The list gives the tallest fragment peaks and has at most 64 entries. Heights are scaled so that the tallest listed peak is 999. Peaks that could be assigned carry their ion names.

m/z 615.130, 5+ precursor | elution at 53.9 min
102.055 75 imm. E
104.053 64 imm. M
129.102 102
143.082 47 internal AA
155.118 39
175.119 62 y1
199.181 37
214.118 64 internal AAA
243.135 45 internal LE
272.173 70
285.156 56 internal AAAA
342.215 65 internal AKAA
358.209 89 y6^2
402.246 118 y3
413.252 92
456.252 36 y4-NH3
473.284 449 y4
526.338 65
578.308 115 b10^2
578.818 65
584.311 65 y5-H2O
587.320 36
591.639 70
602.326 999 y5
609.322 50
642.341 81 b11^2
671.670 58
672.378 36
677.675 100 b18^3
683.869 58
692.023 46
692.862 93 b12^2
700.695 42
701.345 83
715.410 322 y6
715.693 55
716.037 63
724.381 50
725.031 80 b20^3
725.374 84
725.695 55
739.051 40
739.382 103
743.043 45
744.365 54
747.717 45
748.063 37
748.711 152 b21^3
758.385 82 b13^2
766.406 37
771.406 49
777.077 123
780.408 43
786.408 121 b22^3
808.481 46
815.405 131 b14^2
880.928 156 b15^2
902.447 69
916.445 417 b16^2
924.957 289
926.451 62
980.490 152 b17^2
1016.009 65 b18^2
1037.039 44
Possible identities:
- RLGVRESLEDQTMNMAKAAAALIEANIR (99%)
PTMs: none
Chemical formula: C128H223N41O42S2
Calculated monoisotopic mass: 3070.6016 Da
Matched intensity: 65%
Bonds covered: 16 of 27
From protein: L-fucose isomerase (fucI, B2UN39)
Location: 18-45
Order not fixed by the main ion series: R1-D10, N26-I27

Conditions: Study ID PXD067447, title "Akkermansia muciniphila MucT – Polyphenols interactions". Taxon: Akkermansia muciniphila ATCC BAA-835. The protease used was trypsin. The peptide ions were fragmented by HCD; the mass spectrometer was Orbitrap Exploris 480.